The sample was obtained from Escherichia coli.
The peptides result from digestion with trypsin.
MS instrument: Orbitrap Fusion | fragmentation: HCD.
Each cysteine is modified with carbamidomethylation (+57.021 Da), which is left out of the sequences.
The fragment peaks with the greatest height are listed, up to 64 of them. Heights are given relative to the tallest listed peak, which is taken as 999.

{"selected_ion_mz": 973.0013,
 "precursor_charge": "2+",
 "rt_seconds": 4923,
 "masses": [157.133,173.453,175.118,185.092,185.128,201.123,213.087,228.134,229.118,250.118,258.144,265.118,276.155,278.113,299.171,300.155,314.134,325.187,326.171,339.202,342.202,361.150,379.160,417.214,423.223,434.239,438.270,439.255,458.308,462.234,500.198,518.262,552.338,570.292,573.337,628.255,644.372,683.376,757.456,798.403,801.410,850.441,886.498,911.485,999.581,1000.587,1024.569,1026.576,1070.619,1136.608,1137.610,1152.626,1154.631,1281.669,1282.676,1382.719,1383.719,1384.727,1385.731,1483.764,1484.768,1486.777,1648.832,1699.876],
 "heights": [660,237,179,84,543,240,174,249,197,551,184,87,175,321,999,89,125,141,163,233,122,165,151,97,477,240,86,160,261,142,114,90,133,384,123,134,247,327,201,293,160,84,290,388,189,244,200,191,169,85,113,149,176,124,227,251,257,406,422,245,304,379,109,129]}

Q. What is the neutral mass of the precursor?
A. The expression (m/z − 1.00728) × 2 evaluates to 1943.988 Da.

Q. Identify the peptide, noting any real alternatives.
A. ALNYTTEQILDLFFEK - confident

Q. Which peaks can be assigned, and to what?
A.
  157.133 a2
  185.128 b2
  258.144 y2-H2O
  276.155 y2
  299.171 b3
  342.202 ILD internal
  361.150 NYT-H2O internal
  379.160 NYT internal
  423.223 y3
  434.239 a4
  462.234 b4
  570.292 y4
  683.376 y5
  798.403 y6
  911.485 y7
  1024.569 y8
  1152.626 y9
  1281.669 y10
  1382.719 y11
  1383.719 y11 iso1
  1384.727 y11 iso2
  1385.731 y11 iso3
  1483.764 y12
  1484.768 y12 iso1

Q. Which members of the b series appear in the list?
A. b2, b3 and b4.

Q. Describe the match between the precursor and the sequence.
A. Since the calculated m/z is 973.0013, the error works out to 0.0 ppm.